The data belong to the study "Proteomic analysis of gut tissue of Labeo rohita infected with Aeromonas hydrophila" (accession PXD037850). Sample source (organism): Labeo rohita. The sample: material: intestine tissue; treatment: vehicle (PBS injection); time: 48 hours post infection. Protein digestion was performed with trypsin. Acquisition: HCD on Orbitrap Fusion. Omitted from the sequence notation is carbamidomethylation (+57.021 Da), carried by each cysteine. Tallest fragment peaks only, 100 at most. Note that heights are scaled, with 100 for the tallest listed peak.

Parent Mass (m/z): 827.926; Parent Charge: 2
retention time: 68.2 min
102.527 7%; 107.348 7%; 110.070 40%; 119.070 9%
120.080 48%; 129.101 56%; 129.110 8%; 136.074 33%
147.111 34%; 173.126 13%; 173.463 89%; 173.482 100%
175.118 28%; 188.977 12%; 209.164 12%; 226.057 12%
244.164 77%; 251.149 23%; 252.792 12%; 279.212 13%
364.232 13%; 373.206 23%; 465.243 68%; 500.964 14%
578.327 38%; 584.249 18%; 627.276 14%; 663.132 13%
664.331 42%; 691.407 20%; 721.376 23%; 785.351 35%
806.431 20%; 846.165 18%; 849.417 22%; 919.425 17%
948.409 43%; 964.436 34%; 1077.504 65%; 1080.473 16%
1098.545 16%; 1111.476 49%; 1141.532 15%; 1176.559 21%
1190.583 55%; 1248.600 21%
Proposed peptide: VDIHLLDVNDNYPK, 99%
Mods: none
Theoretical neutral mass: 1653.8362 Da
Intensity explained: 48%
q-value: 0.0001
Neutral mass: 1653.837 Da
Order not shown by the fragments: V1-I3, V8-N11
Fragment annotation:
  147.11 y1
  244.16 y2
  849.42 y7
  964.44 y8
  1077.50 y9
  1190.58 y10
  664.33 y11^2
  465.24 b4
  578.33 b5
  691.41 b6
  806.43 b7
  1248.60 b11
  129.10 y1-H2O
  251.15 int IH
  364.23 int IHL
  110.07 immonium H
  136.07 immonium Y